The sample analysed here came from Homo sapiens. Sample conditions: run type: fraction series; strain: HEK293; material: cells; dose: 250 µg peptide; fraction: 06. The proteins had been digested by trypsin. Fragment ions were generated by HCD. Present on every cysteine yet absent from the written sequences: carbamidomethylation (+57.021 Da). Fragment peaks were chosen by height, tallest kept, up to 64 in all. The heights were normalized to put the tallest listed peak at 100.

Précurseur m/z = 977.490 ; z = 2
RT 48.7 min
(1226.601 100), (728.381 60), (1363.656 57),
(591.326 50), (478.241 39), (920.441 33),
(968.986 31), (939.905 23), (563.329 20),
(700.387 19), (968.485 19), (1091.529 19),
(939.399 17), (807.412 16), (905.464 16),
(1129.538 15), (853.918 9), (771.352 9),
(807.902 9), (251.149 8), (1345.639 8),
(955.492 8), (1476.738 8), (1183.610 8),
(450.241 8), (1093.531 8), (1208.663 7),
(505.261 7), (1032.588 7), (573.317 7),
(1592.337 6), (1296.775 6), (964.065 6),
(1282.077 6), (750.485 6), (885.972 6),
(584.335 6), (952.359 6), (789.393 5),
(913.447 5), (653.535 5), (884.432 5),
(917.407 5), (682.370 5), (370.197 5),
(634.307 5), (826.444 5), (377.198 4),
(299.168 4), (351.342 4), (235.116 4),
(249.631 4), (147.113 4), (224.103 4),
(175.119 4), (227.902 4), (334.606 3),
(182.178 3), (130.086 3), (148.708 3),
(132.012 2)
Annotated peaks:
147.113 → y1 +K
377.198 → y3 +ET
505.261 → y4 +Q
634.307 → y5 +E
771.352 → y6 +H
884.432 → y7 +L
955.492 → y8 +A
1129.538 → y10 +SS
1226.601 → y11 +P
1363.656 → y12 +H
1476.738 → y13 +I
807.412 → y14(2+) +H
905.464 → y16(2+) +PV
478.241 → b5
591.326 → b6 +I
728.381 → b7 +H
1183.610 → b12
789.393 → b15(2+) +HEQ
853.918 → b16(2+) +E
130.086 → y1-NH3
1345.639 → y12-H2O
224.103 → b3-H2O
573.317 → b6-H2O
563.329 → a6
700.387 → a7
968.485 → parent-H2O(2+)
968.986 → parent-NH3(2+)
251.149 → internal HI
Ranking:
1. GSPVHIHPSSALHEQETK | 99%
PTMs: none; Calculated mass: 1952.9704 Da; Matched intensity: 69%; Bonds covered: 14 of 17; Species: Homo sapiens